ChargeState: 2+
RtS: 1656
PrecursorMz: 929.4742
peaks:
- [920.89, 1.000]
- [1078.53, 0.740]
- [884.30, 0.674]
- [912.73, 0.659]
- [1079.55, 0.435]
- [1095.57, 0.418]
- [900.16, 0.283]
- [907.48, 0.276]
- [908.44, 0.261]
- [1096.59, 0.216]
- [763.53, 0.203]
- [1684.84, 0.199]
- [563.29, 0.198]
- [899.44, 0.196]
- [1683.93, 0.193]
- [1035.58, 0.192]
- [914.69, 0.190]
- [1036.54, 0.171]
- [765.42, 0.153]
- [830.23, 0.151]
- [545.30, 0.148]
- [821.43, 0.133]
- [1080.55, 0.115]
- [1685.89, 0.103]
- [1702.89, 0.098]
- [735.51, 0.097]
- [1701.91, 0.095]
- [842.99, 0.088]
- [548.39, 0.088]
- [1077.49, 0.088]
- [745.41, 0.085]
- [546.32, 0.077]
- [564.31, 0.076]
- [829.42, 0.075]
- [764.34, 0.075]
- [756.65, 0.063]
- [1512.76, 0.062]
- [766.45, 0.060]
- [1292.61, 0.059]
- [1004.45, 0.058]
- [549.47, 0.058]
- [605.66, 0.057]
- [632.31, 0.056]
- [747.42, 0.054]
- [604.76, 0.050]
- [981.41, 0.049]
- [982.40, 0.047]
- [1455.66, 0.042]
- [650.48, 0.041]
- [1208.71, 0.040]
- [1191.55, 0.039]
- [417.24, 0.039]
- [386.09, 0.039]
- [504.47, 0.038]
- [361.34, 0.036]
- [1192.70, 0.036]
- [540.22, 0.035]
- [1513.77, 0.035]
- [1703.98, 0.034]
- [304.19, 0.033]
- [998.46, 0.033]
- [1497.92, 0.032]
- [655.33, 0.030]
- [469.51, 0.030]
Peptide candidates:
1. SIKGYTLPPHC[Carbamidomethyl]SRGER (99%)
Formula: C79H128N26O24S; Theoretical neutral mass: 1856.9316 Da; Intensity explained: 49%; Bonds covered: 9 of 15; Observed mass: 1856.934 Da; Residues whose order the peaks leave open: S1-I2, G4-Y5, P9-R13
Peak labels: 304.19 y2 | 361.34 y3 | 548.39 y9++ | 632.31 b6-H2O | 650.48 b6 | 655.33 y11++ | 735.51 a7 | 745.41 b7-H2O | 747.42 y6-NH3 | 763.53 b7 | 765.42 y13++ | 829.42 y14++ | 920.89 p-H2O++ | 981.41 y8-NH3 | 998.46 y8 | 1077.49 y9-H2O or b10-NH3 | 1078.53 y9-NH3 | 1079.55 y9-NH3 isotope | 1095.57 y9 | 1096.59 y9 isotope | 1191.55 y10-NH3 | 1192.70 y10-NH3 isotope | 1208.71 y10 | 1292.61 y11-NH3 | 1455.66 y12-NH3 | 1497.92 b13 | 1512.76 y13-NH3 | 1513.77 y13-NH3 isotope | 1683.93 b15 | 1684.84 b15 isotope

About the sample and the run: Enzyme: trypsin. Low-resolution MS/MS; allow 0.5 m/z on fragment masses.